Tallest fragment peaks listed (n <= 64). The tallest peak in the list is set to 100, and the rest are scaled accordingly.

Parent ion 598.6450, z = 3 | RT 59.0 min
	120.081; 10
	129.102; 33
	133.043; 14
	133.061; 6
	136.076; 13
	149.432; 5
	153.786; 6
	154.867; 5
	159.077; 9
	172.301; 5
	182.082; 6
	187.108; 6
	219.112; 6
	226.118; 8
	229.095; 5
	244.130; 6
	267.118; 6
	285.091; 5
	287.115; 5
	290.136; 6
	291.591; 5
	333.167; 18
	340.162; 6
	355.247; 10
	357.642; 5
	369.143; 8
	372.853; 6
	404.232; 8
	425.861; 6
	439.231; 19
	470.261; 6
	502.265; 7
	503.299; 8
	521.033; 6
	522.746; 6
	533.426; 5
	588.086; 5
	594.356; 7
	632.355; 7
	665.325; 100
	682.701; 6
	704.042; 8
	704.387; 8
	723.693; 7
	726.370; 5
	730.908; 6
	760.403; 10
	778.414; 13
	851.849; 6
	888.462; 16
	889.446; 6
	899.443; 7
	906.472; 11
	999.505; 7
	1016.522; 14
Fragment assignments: y_1 = 182.082, y_3 = 439.231, y_5 = 665.325, y_5(2+) = 333.167, y_6 = 778.414, y_7 = 906.472, b_3 = 404.232, b_4 = 503.299, b_6 = 760.403, b_7 = 888.462, b_8 = 1016.522, y_7-NH3 = 889.446, imm(F) = 120.081, imm(Y) = 136.076
Putative peptide: KFQVQEQQLPETRY
ID confidence: 99%
Modifications: none
Molecular formula: C80H124N22O25
Matched intensity: 47%
Cleavages seen: 8 of 13
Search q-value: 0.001
Source protein: 116 kDa U5 small nuclear ribonucleoprotein component (LOC113494621, A0A7E5VKK1)
Protein positions: 101-114
Taxon: Trichoplusia ni
Cleavage: one end was not made by the enzyme

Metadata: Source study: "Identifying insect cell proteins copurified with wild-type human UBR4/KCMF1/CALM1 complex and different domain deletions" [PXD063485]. Sample from Trichoplusia ni. Sample details: strain: High Five cells; material: purified recombinant human UBR4/KCMF1/CALM1 complex with copurified insect proteins; extract: HisTrap affinity and size-exclusion purification. Digestion enzyme: Asp-N. Note that the data were acquired on Orbitrap Exploris 480 with HCD fragmentation.